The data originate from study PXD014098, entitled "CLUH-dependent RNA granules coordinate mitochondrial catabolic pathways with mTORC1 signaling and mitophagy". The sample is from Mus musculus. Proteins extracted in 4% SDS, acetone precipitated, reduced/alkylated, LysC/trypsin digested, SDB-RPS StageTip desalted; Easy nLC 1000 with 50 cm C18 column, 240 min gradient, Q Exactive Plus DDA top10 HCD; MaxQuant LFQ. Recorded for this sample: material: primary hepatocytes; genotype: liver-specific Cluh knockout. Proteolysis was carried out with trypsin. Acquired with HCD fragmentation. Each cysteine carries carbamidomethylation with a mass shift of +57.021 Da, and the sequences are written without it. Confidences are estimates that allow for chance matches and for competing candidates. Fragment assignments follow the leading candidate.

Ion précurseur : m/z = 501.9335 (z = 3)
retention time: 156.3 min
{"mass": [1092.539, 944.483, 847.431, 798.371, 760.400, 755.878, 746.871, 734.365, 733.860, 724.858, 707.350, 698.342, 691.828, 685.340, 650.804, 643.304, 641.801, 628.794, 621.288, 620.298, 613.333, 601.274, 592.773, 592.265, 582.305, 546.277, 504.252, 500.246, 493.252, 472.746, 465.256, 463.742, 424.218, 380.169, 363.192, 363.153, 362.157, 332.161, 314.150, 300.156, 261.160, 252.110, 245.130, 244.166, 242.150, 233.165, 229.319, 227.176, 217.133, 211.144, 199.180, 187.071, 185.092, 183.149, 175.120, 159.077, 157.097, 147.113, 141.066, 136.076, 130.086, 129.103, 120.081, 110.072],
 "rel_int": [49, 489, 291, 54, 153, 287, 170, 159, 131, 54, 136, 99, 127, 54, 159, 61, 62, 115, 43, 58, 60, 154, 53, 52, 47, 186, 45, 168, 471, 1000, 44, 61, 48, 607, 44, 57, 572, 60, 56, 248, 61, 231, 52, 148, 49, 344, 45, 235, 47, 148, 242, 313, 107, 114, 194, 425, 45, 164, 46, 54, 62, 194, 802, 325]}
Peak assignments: y1 (147.113) | y4 (500.246) | y5 (613.333) | y6 (760.400) | y7 (847.431) | y7++ (424.218) | y8 (944.483) | y8++ (472.746) | y9++ (546.277) | b2 (187.071) | b3 (300.156) | y1-H2O (129.103) | y1-NH3 (130.086) | y8-H2O++ (463.742) | a2 (159.077) | internal-PS-CO (157.097) | internal-PS (185.092) | internal-IL-CO (199.180) | internal-FP-CO (217.133) | internal-IL (227.176) | internal-LF-CO (233.165) | internal-FP (245.130) | internal-LF (261.160) | internal-FPS-H2O (314.150) | internal-FPS (332.161) | internal-PSFIH (582.305) | immonium H (110.072) | immonium F (120.081)
Top hit: DAILFPSFIHSQ(+0.98)K [50%]; DALLFPSFIHSQ(+0.98)K [50%]
Observed mass: 1502.779 Da